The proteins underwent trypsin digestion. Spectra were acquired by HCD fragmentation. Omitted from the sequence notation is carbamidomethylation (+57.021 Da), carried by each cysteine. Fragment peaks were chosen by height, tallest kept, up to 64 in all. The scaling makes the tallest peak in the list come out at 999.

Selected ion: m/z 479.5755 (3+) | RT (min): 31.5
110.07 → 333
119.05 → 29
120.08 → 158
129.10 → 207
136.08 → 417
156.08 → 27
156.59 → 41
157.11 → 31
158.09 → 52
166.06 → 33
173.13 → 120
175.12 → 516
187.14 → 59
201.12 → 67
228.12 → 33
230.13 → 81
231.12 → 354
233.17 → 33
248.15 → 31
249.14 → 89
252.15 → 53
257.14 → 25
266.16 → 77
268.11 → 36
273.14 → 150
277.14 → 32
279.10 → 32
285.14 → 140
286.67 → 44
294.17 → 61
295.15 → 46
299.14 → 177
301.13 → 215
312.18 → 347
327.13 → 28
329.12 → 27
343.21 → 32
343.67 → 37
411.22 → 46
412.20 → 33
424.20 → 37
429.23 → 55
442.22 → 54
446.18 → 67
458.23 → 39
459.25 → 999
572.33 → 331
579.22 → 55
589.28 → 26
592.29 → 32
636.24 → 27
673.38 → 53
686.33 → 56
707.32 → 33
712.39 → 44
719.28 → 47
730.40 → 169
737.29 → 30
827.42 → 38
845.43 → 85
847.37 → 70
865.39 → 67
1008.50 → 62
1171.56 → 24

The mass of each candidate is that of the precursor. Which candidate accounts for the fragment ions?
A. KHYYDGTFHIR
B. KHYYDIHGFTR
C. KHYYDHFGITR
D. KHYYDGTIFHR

The answer is D. Matched fragment ions of the b and y series: 13 for A, 9 for B, 9 for C and 17 for D.

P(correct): 0.99
Interpreted peaks: 110.07 immonium H; 120.08 immonium F; 136.08 immonium Y; 156.59 y2^2; 157.11 y1-H2O; 158.09 y1-NH3; 175.12 y1; 230.13 y3^2; 248.15 b2-H2O; 249.14 b2-NH3; 257.14 FH-CO internal; 266.16 b2; 273.14 HY-CO internal; 279.10 YD internal; 285.14 FH internal; 286.67 y4^2; 294.17 y2-H2O; 295.15 y2-NH3; 299.14 YY-CO internal; 301.13 HY internal; 312.18 y2; 327.13 YY internal; 411.22 b3-H2O; 412.20 b3-NH3; 429.23 b3; 442.22 y3-NH3; 459.25 y3; 572.33 y4; 579.22 HYYD internal; 592.29 b4; 673.38 y5; 707.32 b5; 712.39 y6-H2O; 730.40 y6; 827.42 y7-H2O; 845.43 y7; 847.37 b7-H2O; 865.39 b7; 1008.50 y8; 1171.56 y9
Looks chimeric with: SLAPMDAPR (2+, m/z 479.25): 201.12 b2; 343.21 y3; 458.23 y4; 589.28 y5; 686.33 y6